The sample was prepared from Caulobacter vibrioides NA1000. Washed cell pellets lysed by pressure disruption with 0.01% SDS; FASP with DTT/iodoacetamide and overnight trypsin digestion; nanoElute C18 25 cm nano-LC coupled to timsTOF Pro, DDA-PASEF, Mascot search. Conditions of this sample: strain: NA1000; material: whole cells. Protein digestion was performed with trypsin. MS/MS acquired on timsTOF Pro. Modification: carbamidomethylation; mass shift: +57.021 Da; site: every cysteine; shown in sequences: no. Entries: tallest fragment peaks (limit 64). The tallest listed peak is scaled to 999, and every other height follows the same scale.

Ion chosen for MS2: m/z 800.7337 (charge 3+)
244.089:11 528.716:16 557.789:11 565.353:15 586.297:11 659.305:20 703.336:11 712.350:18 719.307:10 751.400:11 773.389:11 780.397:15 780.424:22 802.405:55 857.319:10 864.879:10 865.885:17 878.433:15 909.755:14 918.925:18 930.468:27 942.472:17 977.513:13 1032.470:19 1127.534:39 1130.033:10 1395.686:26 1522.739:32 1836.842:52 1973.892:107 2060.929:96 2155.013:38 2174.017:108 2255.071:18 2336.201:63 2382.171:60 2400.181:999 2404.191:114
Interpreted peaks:
* 2400.181 = precursor
* 2174.017 = y20
* 1973.892 = y18
* 2060.929 = y19
* 1836.842 = y17
* 1127.534 = b21++
* 2155.013 = b20
* 1522.739 = b14
* 780.424 = b7
* 712.350 = b13++
* 918.925 = y17++
* 878.433 = y8
* 977.513 = y9
* 703.336 = b13-H2O++
* 557.789 = y10++
* 586.297 = y11++
What it could be:
#1 ILLSHTDGNFMGHVQQTM(+15.99)GAVK: very high, 99%
Molecular formula: C103H166N30O32S2
Calculated monoisotopic mass: 2399.1726 Da
Bond coverage: 11 of 21
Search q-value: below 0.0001
From protein: thioredoxin-dependent peroxiredoxin (CCNA_01745, A0A0H3C7B2)
Protein's organism: Caulobacter vibrioides
Precursor neutral mass: 2399.179 Da
Order not shown by the fragments: T6-D7, G8-M11, Q15-A20